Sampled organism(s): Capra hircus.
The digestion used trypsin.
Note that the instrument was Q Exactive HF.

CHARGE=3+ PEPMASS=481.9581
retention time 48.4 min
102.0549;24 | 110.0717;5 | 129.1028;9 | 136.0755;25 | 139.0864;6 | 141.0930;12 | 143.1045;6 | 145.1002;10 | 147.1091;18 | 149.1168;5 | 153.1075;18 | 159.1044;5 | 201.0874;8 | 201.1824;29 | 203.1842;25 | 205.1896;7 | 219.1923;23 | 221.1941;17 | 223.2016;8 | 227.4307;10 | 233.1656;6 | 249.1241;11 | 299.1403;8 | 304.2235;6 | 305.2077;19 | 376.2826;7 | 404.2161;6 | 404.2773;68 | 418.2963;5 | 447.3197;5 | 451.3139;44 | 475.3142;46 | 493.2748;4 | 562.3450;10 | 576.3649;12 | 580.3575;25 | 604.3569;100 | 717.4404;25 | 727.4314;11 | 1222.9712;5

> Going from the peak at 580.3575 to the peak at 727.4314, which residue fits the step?
It works out to 147.0739, which fits phenylalanine (F) (residue mass 147.0684).

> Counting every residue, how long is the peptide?
Residues: 7.

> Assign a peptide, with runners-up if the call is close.
[iTRAQ8plex]-VAELFEK[iTRAQ8plex]
Estimated confidence: almost certain, 99%

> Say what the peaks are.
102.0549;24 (E immonium) | 110.0717;5 (unassigned) | 129.1028;9 (unassigned) | 136.0755;25 (unassigned) | 139.0864;6 (unassigned) | 141.0930;12 (unassigned) | 143.1045;6 (unassigned) | 145.1002;10 (unassigned) | 147.1091;18 (unassigned) | 149.1168;5 (unassigned) | 153.1075;18 (unassigned) | 159.1044;5 (unassigned) | 201.0874;8 (int AE) | 201.1824;29 (unassigned) | 203.1842;25 (unassigned) | 205.1896;7 (unassigned) | 219.1923;23 (unassigned) | 221.1941;17 (unassigned) | 223.2016;8 (unassigned) | 227.4307;10 (unassigned) | 233.1656;6 (unassigned) | 249.1241;11 (unassigned) | 299.1403;8 (unassigned) | 304.2235;6 (unassigned) | 305.2077;19 (unassigned) | 376.2826;7 (a1) | 404.2161;6 (unassigned) | 404.2773;68 (b1) | 418.2963;5 (unassigned) | 447.3197;5 (a2) | 451.3139;44 (y1) | 475.3142;46 (b2) | 493.2748;4 (unassigned) | 562.3450;10 (y2-H2O) | 576.3649;12 (a3) | 580.3575;25 (y2) | 604.3569;100 (b3) | 717.4404;25 (b4) | 727.4314;11 (y3) | 1222.9712;5 (unassigned)

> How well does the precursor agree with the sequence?
That is an error of -4.8 ppm, since the calculated m/z is 481.9604.

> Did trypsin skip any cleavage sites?
Zero.